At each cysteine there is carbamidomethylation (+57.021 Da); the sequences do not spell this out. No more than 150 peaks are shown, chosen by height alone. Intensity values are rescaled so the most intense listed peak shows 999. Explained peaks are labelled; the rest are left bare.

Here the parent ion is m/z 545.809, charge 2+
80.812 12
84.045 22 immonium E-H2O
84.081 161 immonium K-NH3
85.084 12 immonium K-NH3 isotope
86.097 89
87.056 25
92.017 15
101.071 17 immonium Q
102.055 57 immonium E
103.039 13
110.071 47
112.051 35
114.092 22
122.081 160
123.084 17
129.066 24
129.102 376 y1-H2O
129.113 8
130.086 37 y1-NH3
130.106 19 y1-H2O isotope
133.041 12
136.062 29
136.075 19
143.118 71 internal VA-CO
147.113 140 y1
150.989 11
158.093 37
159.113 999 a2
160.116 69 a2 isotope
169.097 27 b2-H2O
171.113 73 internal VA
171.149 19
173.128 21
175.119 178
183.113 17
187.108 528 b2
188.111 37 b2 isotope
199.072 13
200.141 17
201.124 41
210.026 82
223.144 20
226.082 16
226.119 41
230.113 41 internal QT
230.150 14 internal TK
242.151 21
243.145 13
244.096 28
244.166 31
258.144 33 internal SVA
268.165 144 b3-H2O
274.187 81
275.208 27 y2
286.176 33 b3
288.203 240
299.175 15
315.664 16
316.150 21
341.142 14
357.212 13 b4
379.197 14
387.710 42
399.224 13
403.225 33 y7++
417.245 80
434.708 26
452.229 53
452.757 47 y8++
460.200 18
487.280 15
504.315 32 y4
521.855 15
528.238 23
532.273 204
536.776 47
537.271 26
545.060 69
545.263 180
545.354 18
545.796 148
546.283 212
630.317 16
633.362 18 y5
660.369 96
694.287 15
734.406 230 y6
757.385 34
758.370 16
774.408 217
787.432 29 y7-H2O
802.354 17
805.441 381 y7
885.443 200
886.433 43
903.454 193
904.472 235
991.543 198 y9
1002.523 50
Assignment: VSVATEQTKK
Estimated probability: 99%
PTMs: none
Molecular formula: C46H83N13O17
Calculated mass: 1089.6030 Da
Matched intensity: 50%
Bonds covered: 8 of 9
Protein: Increased sodium tolerance protein 2 (IST2, P38250)
Position in protein: 846-855
Protein's organism: Saccharomyces cerevisiae

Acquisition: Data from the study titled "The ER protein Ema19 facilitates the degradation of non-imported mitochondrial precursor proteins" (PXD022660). Organisms in this study: Chlamydomonas reinhardtii and Saccharomyces cerevisiae. The study asks how the ER membrane protein Ema19 affects the fate of mitochondrial precursor proteins that fail to be imported in yeast. Conditions of this sample: material: cell lysate; medium: full medium with 2% glucose; extract: GFP-Trap co-immunoprecipitation, on-bead tryptic digest. Protease used: trypsin. Note that the instrument was Q Exactive HF. The software merged each recognised isotope cluster into one peak at charge 1.